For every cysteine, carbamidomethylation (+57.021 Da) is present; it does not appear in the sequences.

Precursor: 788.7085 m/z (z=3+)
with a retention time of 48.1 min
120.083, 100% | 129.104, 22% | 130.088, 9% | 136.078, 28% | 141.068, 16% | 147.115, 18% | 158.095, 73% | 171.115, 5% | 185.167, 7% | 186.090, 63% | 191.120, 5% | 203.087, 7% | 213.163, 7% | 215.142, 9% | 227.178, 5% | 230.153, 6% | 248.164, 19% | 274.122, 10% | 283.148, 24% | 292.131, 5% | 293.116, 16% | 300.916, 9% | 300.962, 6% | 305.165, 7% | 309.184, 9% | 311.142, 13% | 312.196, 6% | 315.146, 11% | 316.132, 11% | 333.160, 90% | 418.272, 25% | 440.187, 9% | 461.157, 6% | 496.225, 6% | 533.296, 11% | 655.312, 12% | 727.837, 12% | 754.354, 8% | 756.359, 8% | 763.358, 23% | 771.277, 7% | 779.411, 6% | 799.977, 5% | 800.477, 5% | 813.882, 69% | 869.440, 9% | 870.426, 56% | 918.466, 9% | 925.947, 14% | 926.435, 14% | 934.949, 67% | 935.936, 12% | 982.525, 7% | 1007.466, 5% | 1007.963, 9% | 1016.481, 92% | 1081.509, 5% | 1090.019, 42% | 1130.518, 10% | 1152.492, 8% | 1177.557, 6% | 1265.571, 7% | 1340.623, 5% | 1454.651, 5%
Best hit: NAFYELTANYSGDRNDDGLTK
Posterior probability: 99%
Elemental formula: C101H150N28O38
Mass error: +15.7 ppm
Share of listed intensity explained: 84%
Bonds covered: 14 of 20
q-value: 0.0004
Source protein: ATP-dependent helicase/nuclease subunit A (addA, A0AAW8RAB4)
Position in protein: 163-183
Organism: Carnobacterium divergens
Measured neutral mass: 2363.104 Da
Marked peaks:
m/z 120.083: imm(F)
m/z 129.104: y1-H2O+
m/z 130.088: y1-NH3+
m/z 136.078: imm(Y)
m/z 147.115: y1+
m/z 158.095: a2+
m/z 171.115: internal-GL
m/z 186.090: b2+
m/z 215.142: internal-LT
m/z 230.153: y2-H2O+
m/z 248.164: y2+
m/z 283.148: internal-FY-CO
m/z 293.116: internal-YE
m/z 305.165: a3+
m/z 311.142: internal-FY
m/z 315.146: b3-H2O+
m/z 316.132: b3-NH3+
m/z 333.160: b3+
m/z 418.272: y4+
m/z 440.187: internal-FYE
m/z 496.225: b4+
m/z 533.296: y5+
m/z 727.837: y13++
m/z 754.354: y14-H2O++
m/z 763.358: y14++
m/z 813.882: y15++
m/z 870.426: y16++
m/z 918.466: y8+
m/z 925.947: y17-H2O++
m/z 926.435: y17-NH3++
m/z 934.949: y17++
m/z 1007.466: b9-NH3+
m/z 1007.963: y18-NH3++
m/z 1016.481: y18++
m/z 1081.509: y19-NH3++
m/z 1090.019: y19++
m/z 1177.557: y11+
m/z 1340.623: y12+

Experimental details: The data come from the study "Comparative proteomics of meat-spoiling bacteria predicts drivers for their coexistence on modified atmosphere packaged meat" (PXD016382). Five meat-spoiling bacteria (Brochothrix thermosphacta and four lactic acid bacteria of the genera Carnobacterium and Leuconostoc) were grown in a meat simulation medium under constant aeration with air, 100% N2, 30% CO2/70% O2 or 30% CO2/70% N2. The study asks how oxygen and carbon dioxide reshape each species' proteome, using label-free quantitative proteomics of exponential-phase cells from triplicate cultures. Sample conditions: material: bacterial cells; medium: meat simulation medium; time: exponential growth phase. Proteolytic enzyme: trypsin. The instrument was Q Exactive HF-X, and the fragmentation method was HCD.